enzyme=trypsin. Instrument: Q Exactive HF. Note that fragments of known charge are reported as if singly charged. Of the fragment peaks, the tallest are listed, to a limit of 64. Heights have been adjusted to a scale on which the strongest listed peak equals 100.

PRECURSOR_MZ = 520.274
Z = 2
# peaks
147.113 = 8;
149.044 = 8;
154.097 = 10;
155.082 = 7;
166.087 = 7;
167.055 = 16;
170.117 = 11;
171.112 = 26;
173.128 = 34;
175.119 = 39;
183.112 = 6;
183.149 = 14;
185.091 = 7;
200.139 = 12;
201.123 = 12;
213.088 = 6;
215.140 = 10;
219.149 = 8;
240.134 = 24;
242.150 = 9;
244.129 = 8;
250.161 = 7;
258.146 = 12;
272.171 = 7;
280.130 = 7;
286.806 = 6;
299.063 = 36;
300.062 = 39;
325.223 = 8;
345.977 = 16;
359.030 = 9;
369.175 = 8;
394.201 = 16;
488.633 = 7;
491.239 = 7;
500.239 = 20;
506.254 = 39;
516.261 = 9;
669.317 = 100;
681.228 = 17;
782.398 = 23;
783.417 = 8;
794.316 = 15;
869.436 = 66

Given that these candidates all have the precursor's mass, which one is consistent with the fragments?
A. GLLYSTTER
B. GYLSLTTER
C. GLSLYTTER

Candidate C. Totals of matched b and y ions: 4 for A, 2 for B and 7 for C.

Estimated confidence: confident, 99%
Labelled peaks: 171.112 [b2], 173.128 [LS-CO internal], 175.119 [y1], 183.112 [LS-H2O internal], 201.123 [LS internal], 240.134 [b3-H2O], 258.146 [b3], 506.254 [y4], 669.317 [y5], 782.398 [y6], 869.436 [y7]